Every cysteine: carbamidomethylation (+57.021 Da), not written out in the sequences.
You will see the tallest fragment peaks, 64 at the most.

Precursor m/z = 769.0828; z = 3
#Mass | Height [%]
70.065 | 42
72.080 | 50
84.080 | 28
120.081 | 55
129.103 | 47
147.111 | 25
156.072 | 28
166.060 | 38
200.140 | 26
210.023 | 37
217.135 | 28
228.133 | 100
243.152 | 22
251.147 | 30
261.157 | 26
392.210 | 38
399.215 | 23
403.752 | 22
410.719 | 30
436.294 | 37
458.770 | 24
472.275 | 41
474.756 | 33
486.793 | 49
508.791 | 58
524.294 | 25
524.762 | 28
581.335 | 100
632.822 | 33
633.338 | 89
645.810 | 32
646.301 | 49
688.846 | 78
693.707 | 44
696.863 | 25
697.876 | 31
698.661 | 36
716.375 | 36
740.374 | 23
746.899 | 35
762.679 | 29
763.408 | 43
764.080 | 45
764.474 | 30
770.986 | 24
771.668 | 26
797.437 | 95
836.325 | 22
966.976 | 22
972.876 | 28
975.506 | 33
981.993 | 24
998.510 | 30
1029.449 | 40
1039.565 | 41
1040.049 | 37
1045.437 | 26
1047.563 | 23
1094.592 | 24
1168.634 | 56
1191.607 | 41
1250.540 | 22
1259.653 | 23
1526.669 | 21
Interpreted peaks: 147.111 is y1 +K, 472.275 is y4 +EPV, 797.437 is y7 +PLD, 399.215 is y7^2, 998.510 is y9 +SN, 975.506 is y17^2, 1039.565 is y18^2 +K, 228.133 is b2 +VQ, 458.770 is b8^2, 1047.563 is b9 +M, 524.294 is b9^2, 697.876 is b12^2 +LFS, 981.993 is b17^2, 129.103 is y1-18, 966.976 is y17-17^2, 1094.592 is y19-18^2, 200.140 is a2, 763.408 is parent-17^3, 70.065 is immonium P, 72.080 is immonium V, 84.080 is immonium K-17, 120.081 is immonium F
Call: VQKPVHVQMLFSNPLDEPVK
Reliability: 0.99
Chemical formula: C105H169N27O29S
Matched intensity: 35%
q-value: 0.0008
Source protein: protein-glutamine gamma-glutamyltransferase (TGM3, F6YMM5)
Position in protein: 608-627
Organism: Equus caballus
Observed mass: 2304.227 Da

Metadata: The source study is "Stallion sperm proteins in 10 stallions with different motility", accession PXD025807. The sample material stems from Equus caballus. Recorded for this sample: material: spermatozoa; method: reversed-phase UHPLC, positive ESI, Q-TOF, auto MS/MS, label-free. The digestion used trypsin. MS/MS fragmentation: CID.